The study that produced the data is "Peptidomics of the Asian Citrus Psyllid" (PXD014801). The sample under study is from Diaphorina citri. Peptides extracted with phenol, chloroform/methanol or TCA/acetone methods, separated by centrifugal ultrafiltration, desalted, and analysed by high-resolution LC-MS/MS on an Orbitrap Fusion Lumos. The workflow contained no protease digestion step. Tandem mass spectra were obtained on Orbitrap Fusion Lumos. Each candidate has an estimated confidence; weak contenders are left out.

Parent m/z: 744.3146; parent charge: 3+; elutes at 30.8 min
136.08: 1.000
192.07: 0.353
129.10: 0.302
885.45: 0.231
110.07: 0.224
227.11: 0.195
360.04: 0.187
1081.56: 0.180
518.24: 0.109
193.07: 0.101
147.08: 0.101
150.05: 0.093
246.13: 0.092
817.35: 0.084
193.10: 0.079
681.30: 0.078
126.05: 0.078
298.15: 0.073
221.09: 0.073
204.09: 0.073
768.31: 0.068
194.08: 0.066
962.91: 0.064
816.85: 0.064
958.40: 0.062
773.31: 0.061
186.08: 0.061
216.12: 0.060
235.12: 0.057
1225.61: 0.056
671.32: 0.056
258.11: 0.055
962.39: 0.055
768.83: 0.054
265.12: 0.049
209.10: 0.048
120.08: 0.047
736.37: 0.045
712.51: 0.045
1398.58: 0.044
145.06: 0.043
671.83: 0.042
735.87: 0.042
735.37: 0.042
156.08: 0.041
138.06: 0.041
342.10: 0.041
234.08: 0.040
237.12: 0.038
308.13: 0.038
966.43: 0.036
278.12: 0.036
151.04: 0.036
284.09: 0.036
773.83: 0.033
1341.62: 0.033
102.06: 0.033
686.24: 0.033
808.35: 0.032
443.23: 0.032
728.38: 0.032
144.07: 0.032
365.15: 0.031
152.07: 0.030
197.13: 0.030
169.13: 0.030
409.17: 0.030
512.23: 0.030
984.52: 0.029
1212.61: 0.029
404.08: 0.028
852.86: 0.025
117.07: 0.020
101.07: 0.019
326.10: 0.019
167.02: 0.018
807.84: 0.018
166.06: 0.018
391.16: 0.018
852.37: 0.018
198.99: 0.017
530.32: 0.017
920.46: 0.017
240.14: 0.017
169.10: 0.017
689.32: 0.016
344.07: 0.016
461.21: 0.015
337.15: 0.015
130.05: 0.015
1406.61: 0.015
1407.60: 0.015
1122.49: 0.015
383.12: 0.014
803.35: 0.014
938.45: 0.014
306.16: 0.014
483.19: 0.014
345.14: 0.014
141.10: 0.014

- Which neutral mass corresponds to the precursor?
  2229.922 Da [(m/z − 1.00728) × 3].

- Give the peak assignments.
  {"y2+ +HA": 227.11, "y3+ +A": 298.15, "y4+ +Y": 461.21, "y5+ +G": 518.24, "y6+ +Y": 681.30, "y9+ +GGY": 958.40, "y13+": 1398.58, "y14++ +H": 768.31, "y15++ +P": 816.85, "y16++ +A": 852.37, "b2+ +SG": 145.06, "b3+ +Y": 308.13, "b4+ +G": 365.15, "y2-H2O+": 209.10, "a2+": 117.07, "a4+": 337.15, "int(GYG)": 278.12, "int(APH)": 306.16, "int(PHGGY)": 512.23, "imm H": 110.07, "imm Y": 136.08, "y15++ 13C": 817.35, "y16++ 13C": 852.86}

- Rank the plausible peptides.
  SGYGYAPHGGYYGGYYGYAHA 99%

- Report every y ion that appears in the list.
  y2, y3, y4, y5, y6, y9, y13, y14, y15 and y16.

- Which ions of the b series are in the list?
  b2, b3 and b4.